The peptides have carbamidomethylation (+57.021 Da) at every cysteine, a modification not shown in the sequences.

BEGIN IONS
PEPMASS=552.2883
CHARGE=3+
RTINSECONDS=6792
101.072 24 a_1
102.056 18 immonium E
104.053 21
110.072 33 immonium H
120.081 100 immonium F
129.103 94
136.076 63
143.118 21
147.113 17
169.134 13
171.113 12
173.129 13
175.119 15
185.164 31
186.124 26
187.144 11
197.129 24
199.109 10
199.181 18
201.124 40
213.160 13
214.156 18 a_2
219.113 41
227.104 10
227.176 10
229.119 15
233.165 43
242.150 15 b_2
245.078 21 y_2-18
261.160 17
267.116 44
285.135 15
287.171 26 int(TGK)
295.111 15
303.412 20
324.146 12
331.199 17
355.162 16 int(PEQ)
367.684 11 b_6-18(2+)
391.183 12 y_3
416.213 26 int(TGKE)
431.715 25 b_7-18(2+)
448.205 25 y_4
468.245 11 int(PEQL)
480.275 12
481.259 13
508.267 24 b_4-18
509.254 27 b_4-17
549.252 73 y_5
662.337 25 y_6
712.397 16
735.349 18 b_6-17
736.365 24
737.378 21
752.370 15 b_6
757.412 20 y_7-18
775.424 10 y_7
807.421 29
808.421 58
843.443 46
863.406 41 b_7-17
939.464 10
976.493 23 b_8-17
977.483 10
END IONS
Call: QLFHPEQLITGKED, toss-up, 50%; or QIFHPEQLITGKED, toss-up, 50%
I/L variants: identical fragment masses.
Observed mass: 1653.843 Da

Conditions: The sample was sourced from Homo sapiens. Experimental condition: material: brain tissue; clinical group: idiopathic Parkinson's disease. Digestion of the proteins employed trypsin. Acquisition details: instrument Q Exactive HF, fragmentation HCD.